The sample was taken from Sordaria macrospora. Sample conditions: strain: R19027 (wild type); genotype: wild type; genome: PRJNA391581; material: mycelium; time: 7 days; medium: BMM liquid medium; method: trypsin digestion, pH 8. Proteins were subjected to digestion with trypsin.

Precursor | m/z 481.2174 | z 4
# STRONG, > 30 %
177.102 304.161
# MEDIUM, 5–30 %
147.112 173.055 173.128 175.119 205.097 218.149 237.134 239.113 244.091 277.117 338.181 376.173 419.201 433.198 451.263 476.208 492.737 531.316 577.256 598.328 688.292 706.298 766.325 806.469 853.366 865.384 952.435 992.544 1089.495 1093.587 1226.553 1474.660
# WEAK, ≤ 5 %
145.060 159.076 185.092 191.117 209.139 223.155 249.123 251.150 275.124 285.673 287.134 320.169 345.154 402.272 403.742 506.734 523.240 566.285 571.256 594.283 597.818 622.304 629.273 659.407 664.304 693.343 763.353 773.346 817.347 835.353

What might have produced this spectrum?
GFGDAFTHHVFETGDER (confidence 99%)

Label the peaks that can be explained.
175.119 is y1, 304.161 is y2, 476.208 is y4, 577.256 is y5, 706.298 is y6, 853.366 is y7, 952.435 is y8, 1089.495 is y9, 1226.553 is y10, 664.304 is y11 2+, 1474.660 is y12, 205.097 is b2, 287.134 is y2-NH3, 688.292 is y6-H2O, 835.353 is y7-H2O, 177.102 is a2, 145.060 is internal GD-CO, 159.076 is internal TG, 173.055 is internal GD, 209.139 is internal HV-CO, 237.134 is internal HV, 239.113 is internal TH, 244.091 is internal GDA, 249.123 is internal FT, 275.124 is internal HH, 277.117 is internal FE, 376.173 is internal THH, 523.240 is internal FTHH